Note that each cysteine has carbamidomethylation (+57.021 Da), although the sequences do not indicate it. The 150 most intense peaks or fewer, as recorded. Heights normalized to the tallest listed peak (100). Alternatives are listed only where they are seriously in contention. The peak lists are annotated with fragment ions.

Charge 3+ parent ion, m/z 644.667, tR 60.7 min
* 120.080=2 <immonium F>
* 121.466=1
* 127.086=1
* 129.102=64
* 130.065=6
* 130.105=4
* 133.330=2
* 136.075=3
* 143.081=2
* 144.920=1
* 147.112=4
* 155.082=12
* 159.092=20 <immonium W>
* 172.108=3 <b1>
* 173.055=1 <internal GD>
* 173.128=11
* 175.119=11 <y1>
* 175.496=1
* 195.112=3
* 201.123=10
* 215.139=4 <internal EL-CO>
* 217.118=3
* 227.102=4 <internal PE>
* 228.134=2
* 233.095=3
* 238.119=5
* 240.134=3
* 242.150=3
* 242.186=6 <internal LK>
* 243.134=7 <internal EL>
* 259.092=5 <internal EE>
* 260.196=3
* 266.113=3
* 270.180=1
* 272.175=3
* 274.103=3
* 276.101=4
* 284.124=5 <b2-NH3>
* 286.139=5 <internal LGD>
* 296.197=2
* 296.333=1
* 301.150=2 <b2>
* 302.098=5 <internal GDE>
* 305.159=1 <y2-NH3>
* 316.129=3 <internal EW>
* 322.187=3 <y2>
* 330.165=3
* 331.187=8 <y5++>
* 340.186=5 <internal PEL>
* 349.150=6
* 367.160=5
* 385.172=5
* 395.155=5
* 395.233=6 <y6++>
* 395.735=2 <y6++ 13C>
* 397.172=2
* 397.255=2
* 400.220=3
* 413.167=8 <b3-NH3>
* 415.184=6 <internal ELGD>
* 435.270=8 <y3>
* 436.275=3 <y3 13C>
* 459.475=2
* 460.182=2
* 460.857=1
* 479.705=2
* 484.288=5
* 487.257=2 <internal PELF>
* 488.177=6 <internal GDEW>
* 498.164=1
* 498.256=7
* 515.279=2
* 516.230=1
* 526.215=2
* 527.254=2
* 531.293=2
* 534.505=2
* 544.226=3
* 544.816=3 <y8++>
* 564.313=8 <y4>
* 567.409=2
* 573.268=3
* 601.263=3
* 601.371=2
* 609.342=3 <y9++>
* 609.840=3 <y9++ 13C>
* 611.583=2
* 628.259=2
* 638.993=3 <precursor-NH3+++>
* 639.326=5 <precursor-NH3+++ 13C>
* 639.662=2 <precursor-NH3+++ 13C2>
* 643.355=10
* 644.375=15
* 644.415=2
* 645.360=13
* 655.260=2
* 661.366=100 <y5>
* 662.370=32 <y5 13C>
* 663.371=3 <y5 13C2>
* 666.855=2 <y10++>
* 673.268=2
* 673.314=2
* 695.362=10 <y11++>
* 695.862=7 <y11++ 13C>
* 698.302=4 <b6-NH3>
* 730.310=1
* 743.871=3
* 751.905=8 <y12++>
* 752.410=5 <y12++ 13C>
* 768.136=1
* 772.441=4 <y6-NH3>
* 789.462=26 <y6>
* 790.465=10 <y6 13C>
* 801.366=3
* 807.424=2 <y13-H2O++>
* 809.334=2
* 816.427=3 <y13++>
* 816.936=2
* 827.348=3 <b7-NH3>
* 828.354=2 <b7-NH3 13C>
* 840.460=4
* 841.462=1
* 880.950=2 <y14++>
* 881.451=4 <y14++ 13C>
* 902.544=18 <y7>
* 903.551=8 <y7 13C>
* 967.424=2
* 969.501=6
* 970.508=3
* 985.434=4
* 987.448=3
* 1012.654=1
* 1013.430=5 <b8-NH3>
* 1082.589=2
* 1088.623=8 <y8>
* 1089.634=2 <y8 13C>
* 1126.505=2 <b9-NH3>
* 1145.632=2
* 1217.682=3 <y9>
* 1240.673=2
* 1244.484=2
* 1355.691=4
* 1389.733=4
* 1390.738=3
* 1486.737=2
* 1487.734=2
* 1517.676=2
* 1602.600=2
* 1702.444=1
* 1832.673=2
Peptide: [+43.0058]-KEELGDEWLKPELFR
Posterior probability: 0.99
Alternative assignments: -
Modified residues: carbamylation on the N-terminus
Formula: C88H134N22O27
Monoisotopic mass: 1930.9789 Da
From protein: Deoxyribose-phosphate aldolase (DERA, Q9Y315)
Organism: Homo sapiens
Neutral mass: 1930.979 Da

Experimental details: Sample source (organism): Homo sapiens. Sample conditions: clinical group: histologically normal; time: adult; material: monocytes; extract: basic reversed-phase peptide fractionation; method: basic reversed-phase fractionation, LTQ Orbitrap Elite; fraction: 14. Fragmentation mode: HCD.